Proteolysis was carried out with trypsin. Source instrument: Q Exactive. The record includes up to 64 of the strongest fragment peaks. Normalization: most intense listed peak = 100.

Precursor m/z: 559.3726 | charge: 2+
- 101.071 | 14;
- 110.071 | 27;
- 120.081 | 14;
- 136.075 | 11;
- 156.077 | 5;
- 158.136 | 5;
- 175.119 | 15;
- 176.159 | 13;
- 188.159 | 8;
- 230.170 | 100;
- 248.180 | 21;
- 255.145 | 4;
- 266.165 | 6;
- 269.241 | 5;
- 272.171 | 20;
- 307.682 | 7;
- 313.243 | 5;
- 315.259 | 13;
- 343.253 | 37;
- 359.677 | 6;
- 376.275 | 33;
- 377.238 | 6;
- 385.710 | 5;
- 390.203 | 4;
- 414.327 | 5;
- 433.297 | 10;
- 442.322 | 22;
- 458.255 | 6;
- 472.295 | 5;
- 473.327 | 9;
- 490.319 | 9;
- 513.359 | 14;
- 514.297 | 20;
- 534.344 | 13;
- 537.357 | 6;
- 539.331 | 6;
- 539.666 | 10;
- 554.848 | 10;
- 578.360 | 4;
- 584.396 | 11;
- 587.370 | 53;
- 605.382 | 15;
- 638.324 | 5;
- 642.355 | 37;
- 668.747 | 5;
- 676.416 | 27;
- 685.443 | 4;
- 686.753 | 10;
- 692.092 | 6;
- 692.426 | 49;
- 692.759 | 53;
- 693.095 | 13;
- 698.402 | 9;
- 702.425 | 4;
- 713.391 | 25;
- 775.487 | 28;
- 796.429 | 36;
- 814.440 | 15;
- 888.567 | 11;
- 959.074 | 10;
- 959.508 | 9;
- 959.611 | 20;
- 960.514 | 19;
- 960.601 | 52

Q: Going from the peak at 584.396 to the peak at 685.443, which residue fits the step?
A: For a gap of 101.047, the match is threonine (T), with residue mass 101.048.

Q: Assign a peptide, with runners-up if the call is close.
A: [+229.1629]-LVAATGK[+229.1629]
How sure: 99%
Other contenders: none close

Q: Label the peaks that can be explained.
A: 230.170 whole tag, 315.259 a(1)+, 343.253 b(1)+, 376.275 y(1)+, 414.327 a(2)+, 433.297 y(2)+, 442.322 b(2)+, 513.359 b(3)+, 534.344 y(3)+, 584.396 b(4)+, 587.370 y(4)-H2O+, 605.382 y(4)+, 676.416 y(5)+, 685.443 b(5)+, 775.487 y(6)+

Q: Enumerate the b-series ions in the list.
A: b1, b2, b3, b4 and b5.

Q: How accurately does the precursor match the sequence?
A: Calculated m/z: 559.3709; error: +3.0 ppm.

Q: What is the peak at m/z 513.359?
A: m/z 513.359 = b(3)+; the first 3 residues (LVA), charge 1+.

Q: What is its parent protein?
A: Phosphodiesterase (NEMVEDRAFT_v1g183341, A7RY89), residues 292 to 298.